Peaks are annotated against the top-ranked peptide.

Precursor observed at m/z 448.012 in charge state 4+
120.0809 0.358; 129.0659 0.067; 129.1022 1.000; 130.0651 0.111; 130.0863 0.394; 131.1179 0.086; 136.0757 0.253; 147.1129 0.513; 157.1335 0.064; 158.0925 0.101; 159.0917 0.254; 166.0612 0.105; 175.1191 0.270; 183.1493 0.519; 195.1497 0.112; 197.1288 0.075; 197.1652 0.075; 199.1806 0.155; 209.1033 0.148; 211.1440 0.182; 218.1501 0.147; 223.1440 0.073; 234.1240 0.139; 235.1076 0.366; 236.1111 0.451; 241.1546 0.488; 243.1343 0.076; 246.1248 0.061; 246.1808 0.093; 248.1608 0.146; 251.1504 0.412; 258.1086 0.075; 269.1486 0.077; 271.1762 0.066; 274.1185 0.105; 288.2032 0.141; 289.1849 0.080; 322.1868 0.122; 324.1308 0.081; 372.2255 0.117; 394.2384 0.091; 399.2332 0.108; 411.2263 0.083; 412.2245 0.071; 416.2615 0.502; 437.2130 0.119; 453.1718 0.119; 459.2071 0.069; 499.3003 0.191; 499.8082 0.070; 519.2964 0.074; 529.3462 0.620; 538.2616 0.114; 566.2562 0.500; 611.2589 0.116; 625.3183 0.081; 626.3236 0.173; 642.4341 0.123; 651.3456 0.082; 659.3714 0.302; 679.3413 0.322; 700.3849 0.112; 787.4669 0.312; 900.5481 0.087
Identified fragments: 147.1129 (y1 +K); 218.1501 (y2 +A); 289.1849 (y3 +A); 659.3714 (y7); 787.4669 (y8 +K); 394.2384 (y8^2); 900.5481 (y9 +L); 499.3003 (y10^2 +P); 251.1504 (b2 +LH); 322.1868 (b3 +A); 437.2130 (b4 +D); 566.2562 (b5 +E); 679.3413 (b6 +I); 129.1022 (y1-18); 130.0863 (y1-17); 271.1762 (y3-18); 538.2616 (a5); 651.3456 (a6); 258.1086 (internal GAE); 324.1308 (internal HAD); 453.1718 (internal HADE)
Shortlist:
1) LHADEIIPLKGAELAAK, 0.99
PTMs: none | Formula: C81H137N21O24 | Theoretical neutral mass: 1788.0145 Da | Matched intensity: 41% | Bonds covered: 12 of 16 | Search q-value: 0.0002 | Organism: Treponema denticola | Observed mass: 1788.019 Da

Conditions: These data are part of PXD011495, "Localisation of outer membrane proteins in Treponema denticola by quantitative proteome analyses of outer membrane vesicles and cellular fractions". Source species: Treponema denticola ATCC 35405. The proteins underwent trypsin digestion. Acquisition instrument: Q Exactive.